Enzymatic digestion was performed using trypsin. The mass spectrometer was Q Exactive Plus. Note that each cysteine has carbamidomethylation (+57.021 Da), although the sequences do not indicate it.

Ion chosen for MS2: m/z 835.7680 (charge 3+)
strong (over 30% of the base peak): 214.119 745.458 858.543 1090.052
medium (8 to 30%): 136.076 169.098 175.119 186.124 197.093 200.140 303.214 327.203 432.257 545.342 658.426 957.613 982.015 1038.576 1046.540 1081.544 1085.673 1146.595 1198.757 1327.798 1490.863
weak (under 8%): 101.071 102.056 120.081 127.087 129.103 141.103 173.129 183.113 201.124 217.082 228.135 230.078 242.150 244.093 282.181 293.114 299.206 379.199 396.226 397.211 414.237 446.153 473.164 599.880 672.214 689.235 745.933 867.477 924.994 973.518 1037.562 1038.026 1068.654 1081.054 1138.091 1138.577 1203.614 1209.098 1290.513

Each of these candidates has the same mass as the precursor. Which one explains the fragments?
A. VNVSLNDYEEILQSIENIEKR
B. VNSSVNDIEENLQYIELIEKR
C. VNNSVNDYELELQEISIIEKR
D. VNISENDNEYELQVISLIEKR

VNISENDNEYELQVISLIEKR, choice D. Matched b and y ion counts: 7 for A, 8 for B, 10 for C and 24 for D.

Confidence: 0.99
Assignments:
101.071	Q immonium
102.056	E immonium
136.076	Y immonium
173.129	int IS-CO
175.119	y1
183.113	int IS-H2O
186.124	a2
197.093	b2-NH3
200.140	int NI-CO
201.124	int IS
214.119	b2
217.082	int SE
228.135	int NI
230.078	int ND
242.150	int LQ
244.093	int EN
293.114	int EY
299.206	a3
303.214	y2
327.203	b3
396.226	b4-H2O
397.211	b4-NH3
414.237	b4
432.257	y3
446.153	int SEND
473.164	int ENDN
545.342	y4
599.880	y10++
658.426	y5
745.458	y6
745.933	y12++
858.543	y7
867.477	y14++
924.994	y15++
957.613	y8
982.015	y16++
1038.026	y17-NH3++
1046.540	y17++
1081.054	y18-H2O++
1081.544	y18-NH3++
1085.673	y9
1090.052	y18++
1146.595	y19++
1198.757	y10
1203.614	y20++
1290.513	b11-NH3
1327.798	y11
1490.863	y12